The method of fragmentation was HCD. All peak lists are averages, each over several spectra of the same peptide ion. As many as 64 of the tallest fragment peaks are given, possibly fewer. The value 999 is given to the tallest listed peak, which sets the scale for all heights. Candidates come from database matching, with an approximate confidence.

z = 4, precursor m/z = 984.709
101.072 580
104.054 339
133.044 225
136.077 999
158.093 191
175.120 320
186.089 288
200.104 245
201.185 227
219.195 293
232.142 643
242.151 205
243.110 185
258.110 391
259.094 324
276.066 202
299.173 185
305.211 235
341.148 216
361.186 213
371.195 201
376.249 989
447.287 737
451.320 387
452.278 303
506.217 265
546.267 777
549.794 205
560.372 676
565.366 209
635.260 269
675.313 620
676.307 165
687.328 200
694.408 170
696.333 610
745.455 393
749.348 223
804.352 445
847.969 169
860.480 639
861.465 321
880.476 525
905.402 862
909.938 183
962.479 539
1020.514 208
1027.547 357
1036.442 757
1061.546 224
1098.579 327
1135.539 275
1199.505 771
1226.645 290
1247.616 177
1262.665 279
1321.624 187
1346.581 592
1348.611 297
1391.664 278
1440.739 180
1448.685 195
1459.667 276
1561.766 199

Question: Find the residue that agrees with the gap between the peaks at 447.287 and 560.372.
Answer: That is a gap of 113.085, so it matches leucine or isoleucine (L/I) (residue mass 113.084).

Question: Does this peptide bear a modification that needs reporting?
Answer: Yes. Present: an iTRAQ 8-plex tag on the N-terminus and carbamidomethylation on C7.

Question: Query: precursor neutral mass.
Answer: Subtract 1.00728 from the m/z and multiply the result by 4: 3934.807 Da.

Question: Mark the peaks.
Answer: 175.120 y1 +R, 232.142 y2 +G, 361.186 y3 +E, 546.267 y5 +GQ, 675.313 y6 +E, 804.352 y7 +E, 905.402 y8 +T, 1036.442 y9 +M, 1199.505 y10 +Y, 1346.581 y11 +F, 1459.667 y12 +L, 376.249 b1 +(itraq8)-A, 447.287 b2 +A, 560.372 b3 +L, 745.455 b5 +NA, 860.480 b6 +D, 1020.514 b7 +C(cam), 1135.539 b8 +D, 1391.664 b11 +GQA, 1448.685 b12 +G, 1561.766 b13 +L, 158.093 y1-NH3, 186.089 int(NA), 200.104 int(QA), 242.151 int(LQ), 243.110 int(AGN), 258.110 int(QE), 259.094 int(EE), 276.066 int(DC(cam)), 299.173 int(ALN), 371.195 int(LQE), 101.072 imm(Q), 104.054 imm(M), 133.044 imm(C(cam)), 136.077 imm(Y), 305.211 whole tag, 676.307 y6 M+1

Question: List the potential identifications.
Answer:
* (itraq8)-AALNADC(cam)DGQAGLQELAGNATMLFYMTEEGQEGR | 99%

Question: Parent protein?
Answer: 1,4-dihydroxy-2-naphthoyl-CoA synthase (menB, P0ABU0), residues 234 to 267.

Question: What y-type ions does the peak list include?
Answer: y1, y2, y3, y5, y6, y7, y8, y9, y10, y11 and y12.

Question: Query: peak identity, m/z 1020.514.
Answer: The peak at m/z 1020.514 comes from b7, that is, the first 7 residues (AALNADC), charge 1+.

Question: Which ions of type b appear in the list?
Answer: b1, b2, b3, b5, b6, b7, b8, b11, b12 and b13.